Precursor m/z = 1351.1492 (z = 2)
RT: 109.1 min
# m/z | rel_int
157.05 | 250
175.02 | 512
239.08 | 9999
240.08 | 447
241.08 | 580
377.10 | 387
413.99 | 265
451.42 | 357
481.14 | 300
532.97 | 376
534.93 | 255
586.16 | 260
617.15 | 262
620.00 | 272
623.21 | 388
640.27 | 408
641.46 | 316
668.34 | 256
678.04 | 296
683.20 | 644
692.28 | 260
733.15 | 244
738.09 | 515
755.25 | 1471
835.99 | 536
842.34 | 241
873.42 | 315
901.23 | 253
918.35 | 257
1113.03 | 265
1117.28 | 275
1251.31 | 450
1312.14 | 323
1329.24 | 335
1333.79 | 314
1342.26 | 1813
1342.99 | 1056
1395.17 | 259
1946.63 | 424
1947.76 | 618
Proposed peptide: RQEIIDSMGENNGFTSMVVLCTTR 0.90
Elemental formula: C111H185N33O39S3; Precursor mass error: +6.3 ppm; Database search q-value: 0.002; From protein: Putative major head protein (ORF122, F1D1E5); Location: 188-211; Order not shown by the fragments: R1-E3, M8-V18, V19-C21
Fragment annotation: [(175.02, "y1"), (377.10, "y3"), (692.28, "y6"), (1946.63, "y18"), (413.99, "b3"), (640.27, "b5"), (755.25, "b6"), (842.34, "b7"), (157.05, "y1-H2O"), (623.21, "b5-NH3"), (1342.26, "precursor-H2O++"), (1342.99, "precursor-NH3++"), (1947.76, "y18 isotope")]

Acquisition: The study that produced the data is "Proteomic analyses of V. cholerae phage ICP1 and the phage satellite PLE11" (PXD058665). The study covers Vibrio cholerae O1 biovar El Tor str. N16961 and Vibrio phage ICP1_2006_E. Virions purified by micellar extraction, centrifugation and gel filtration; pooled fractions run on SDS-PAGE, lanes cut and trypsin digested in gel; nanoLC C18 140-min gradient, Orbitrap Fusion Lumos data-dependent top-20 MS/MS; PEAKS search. Sample conditions: strain: ICP1_2006_Dha_E deltaCRISPR deltacas2-3; material: purified ICP1 virions; genotype: PLE-negative host; treatment: infection with ICP1_2006_Dha_E deltaCRISPR deltacas2-3 at MOI 2.5. Digestion enzyme: trypsin. Precursors were fragmented using HCD; instrument: Orbitrap Fusion Lumos. The fragment scans are low resolution (about ±0.5 m/z).